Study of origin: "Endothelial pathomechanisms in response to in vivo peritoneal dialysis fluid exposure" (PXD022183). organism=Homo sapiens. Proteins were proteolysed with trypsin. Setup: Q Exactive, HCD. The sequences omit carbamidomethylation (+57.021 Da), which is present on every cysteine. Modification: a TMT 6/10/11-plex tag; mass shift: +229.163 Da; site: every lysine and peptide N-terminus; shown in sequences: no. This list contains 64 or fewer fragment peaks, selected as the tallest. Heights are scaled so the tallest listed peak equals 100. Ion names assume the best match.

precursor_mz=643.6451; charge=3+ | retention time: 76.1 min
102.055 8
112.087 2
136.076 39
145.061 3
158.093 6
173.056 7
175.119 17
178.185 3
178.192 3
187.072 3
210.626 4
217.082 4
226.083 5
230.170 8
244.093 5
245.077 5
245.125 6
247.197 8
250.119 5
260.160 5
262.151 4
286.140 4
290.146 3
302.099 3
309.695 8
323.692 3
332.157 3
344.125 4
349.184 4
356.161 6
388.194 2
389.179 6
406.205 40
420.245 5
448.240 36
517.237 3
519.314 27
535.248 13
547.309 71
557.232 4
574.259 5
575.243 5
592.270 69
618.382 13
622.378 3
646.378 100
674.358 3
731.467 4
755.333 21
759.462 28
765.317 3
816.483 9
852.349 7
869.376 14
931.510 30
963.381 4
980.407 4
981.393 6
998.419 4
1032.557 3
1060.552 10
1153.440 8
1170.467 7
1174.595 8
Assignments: E immonium (102.055) | R-NH3 immonium (112.087) | Y immonium (136.076) | int. GS (145.061) | y1-NH3 (158.093) | int. GD (173.056) | y1 (175.119) | int. GE (187.072) | int. DE-CO (217.082) | int. EN-H2O (226.083) | whole tag (230.170) | int. EN (244.093) | int. DE (245.077) | y2-NH3 (245.125) | y2 (262.151) | int. IGD (286.140) | int. GDE (302.099) | y3-NH3 (332.157) | y3 (349.184) | y4-H2O (388.194) | y4-NH3 (389.179) | y4 (406.205) | a1 (420.245) | b1 (448.240) | y5-H2O (517.237) | a2 (519.314) | y5 (535.248) | b2 (547.309) | y10^2+ (557.232) | y6-H2O (574.259) | y6-NH3 (575.243) | y6 (592.270) | a3 (618.382) | b3 (646.378) | a4 (731.467) | y7 (755.333) | b4 (759.462) | b5 (816.483) | y8-NH3 (852.349) | y8 (869.376) | b6 (931.510) | y9-H2O (980.407) | y9-NH3 (981.393) | y9 (998.419) | a7 (1032.557) | b7 (1060.552) | y11-NH3 (1153.440) | y11 (1170.467) | b8 (1174.595)
Ranked matches:
1. W(+31.99)VVIGDENYGEGSSR (confidence 0.90)
Modified residues: dioxidation on W1 | Calculated mass: 1927.9115 Da | Precursor mass error: +1.0 ppm | Matched intensity: 91% | Bonds covered: 14 of 14 | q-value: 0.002 | Source protein: Aconitate hydratase, mitochondrial (ACO2, Q99798) | Observed mass: 1927.913 Da